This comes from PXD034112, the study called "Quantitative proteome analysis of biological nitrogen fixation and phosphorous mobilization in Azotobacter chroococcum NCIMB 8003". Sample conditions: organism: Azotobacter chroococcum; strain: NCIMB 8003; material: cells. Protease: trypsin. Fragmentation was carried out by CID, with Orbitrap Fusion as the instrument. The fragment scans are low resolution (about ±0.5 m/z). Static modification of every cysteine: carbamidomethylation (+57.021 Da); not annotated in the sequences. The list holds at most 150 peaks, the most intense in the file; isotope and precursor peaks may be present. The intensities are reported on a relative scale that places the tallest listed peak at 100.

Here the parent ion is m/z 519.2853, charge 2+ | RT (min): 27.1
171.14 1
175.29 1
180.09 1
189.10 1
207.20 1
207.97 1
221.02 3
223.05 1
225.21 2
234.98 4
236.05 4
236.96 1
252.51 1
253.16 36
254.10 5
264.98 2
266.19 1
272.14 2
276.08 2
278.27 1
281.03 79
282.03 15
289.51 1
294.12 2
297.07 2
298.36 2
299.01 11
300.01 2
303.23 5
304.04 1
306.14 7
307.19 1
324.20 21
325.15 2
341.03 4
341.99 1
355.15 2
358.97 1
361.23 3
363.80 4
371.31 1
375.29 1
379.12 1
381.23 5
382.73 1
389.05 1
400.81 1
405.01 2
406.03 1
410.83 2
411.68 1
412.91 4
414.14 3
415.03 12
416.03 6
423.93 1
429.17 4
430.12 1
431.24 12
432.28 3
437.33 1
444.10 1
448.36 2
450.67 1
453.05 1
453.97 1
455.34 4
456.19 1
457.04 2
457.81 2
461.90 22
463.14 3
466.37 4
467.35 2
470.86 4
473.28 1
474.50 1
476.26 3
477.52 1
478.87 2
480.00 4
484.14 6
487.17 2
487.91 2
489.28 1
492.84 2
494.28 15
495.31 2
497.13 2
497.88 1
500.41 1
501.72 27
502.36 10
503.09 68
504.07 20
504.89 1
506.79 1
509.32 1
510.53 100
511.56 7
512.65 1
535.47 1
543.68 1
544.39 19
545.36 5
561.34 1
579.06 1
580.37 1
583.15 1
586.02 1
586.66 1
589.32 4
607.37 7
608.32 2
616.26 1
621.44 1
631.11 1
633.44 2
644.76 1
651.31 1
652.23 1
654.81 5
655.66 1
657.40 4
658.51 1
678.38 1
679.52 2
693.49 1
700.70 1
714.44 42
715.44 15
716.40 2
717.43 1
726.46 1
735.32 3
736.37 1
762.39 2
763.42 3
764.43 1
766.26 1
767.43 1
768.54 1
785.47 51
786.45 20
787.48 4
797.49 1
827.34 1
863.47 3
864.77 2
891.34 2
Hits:
1. DHAGLLQQR, 99%
Mods: none
Calculated mass: 1036.5414 Da
Error: +14.1 ppm
Intensity explained: 47%
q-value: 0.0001
Observed mass: 1036.556 Da
Order not fixed by the main ion series: none
Fragment matches: 225.21 a2+, 253.16 b2+, 303.23 y2+, 306.14 b3-H2O+, 324.20 b3+, 381.23 b4+, 431.24 y3+, 432.28 y3+ M+1, 461.90 y8++, 476.26 b5-H2O+, 494.28 b5+, 495.31 b5+ M+1, 510.53 precursor-H2O++, 544.39 y4+, 545.36 y4+ M+1, 589.32 b6-H2O+, 607.37 b6+, 608.32 b6+ M+1, 657.40 y5+, 658.51 y5+ M+1, 714.44 y6+, 715.44 y6+ M+1, 785.47 y7+, 786.45 y7+ M+1, 863.47 b8+